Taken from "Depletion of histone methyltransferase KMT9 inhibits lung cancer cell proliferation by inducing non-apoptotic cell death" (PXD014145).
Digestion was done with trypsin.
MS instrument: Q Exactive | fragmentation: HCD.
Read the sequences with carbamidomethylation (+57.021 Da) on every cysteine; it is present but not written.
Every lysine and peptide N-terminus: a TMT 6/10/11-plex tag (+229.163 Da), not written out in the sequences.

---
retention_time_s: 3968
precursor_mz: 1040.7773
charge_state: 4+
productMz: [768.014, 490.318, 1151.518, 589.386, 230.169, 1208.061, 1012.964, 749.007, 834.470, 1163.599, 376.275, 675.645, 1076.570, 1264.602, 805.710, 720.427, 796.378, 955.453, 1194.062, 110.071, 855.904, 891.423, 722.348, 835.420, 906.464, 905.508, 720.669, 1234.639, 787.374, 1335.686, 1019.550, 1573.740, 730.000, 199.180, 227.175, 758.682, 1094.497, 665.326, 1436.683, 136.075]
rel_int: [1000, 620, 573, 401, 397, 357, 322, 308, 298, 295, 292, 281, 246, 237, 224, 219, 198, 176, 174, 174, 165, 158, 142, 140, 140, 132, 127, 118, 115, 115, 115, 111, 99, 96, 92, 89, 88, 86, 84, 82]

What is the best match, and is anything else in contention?
CQFGLAQECLHHAQDYGGLLLLATASGNANMVNK
Confidence: near certain, 99%

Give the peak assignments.
| m/z | ion |
|---|---|
| 768.014 | b18^3+ |
| 490.318 | y2 |
| 1151.518 | b18^2+ |
| 589.386 | y3 |
| 230.169 | cleaved tag |
| 1208.061 | b19^2+ |
| 1012.964 | b15^2+ |
| 749.007 | b17^3+ |
| 834.470 | y5 |
| 1163.599 | y9 |
| 376.275 | y1 |
| 675.645 | b15^3+ |
| 1076.570 | y8 |
| 1264.602 | b20^2+ |
| 805.710 | b19^3+ |
| 720.427 | y4 |
| 955.453 | b14^2+ |
| 110.071 | imm(H) |
| 855.904 | b12^2+ |
| 891.423 | b13^2+ |
| 722.348 | b4 |
| 906.464 | b6 |
| 905.508 | y6 |
| 1234.639 | y10 |
| 787.374 | b11^2+ |
| 1335.686 | y11 |
| 1019.550 | y7 |
| 1573.740 | b11 |
| 730.000 | b16^3+ |
| 199.180 | int LL-CO |
| 227.175 | int LL |
| 1094.497 | b16^2+ |
| 665.326 | b3 |
| 1436.683 | b10 |
| 136.075 | imm(Y) |

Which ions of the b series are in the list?
b3, b4, b6, b10, b11, b12, b13, b14, b15, b16, b17, b18, b19 and b20.